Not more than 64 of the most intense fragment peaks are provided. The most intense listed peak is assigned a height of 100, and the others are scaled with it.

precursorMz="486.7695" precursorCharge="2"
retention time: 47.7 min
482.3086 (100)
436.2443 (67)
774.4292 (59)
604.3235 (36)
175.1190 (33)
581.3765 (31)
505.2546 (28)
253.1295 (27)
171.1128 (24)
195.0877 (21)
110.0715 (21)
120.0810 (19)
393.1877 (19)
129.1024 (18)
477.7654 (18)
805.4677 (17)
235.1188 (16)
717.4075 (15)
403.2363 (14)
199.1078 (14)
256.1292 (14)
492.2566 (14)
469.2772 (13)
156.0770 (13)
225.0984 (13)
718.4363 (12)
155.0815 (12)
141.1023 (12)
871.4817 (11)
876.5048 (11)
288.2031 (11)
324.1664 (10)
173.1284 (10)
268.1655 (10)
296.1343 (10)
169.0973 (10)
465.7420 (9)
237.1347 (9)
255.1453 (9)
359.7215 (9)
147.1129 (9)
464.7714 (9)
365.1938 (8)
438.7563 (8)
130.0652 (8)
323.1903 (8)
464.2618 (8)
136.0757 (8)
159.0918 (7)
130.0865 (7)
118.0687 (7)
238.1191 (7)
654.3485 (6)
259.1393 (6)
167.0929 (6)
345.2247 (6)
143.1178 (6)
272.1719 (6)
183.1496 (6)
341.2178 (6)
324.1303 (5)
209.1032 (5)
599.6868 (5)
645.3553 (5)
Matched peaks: 175.1190 is y1 +R; 288.2031 is y2 +I; 345.2247 is y3 +G; 505.2546 is y4 +C(cam); 253.1295 is y4^2+; 604.3235 is y5 +V; 717.4075 is y6 +L; 774.4292 is y7 +G; 871.4817 is y8 +P; 436.2443 is y8^2+; 199.1078 is b2 +TP; 256.1292 is b3 +G; 238.1191 is b3-H2O; 171.1128 is a2; 477.7654 is precursor-H2O^2+; 268.1655 is internal-PGL
First choice: TPGLVC(cam)GIR
ID confidence: 99%
Modifications: carbamidomethylation on C6
Theoretical neutral mass: 971.5222 Da
Precursor mass error: +2.3 ppm
Intensity explained: 39%
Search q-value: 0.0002
Protein match: Uncharacterized protein (A0A0F7SGG5)
Protein positions: 309-317
Species: Phaffia rhodozyma
Observed mass: 971.524 Da
Order not shown by the fragments: none

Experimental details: Organism: Phaffia rhodozyma. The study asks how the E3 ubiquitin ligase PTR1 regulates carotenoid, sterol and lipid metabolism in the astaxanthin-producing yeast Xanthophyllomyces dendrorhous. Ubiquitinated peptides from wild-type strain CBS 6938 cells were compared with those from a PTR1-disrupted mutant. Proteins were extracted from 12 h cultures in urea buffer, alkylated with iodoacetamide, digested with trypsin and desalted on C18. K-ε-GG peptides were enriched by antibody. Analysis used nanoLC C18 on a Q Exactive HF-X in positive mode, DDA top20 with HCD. Digested with trypsin. Note that the data were acquired on Q Exactive HF-X with HCD fragmentation.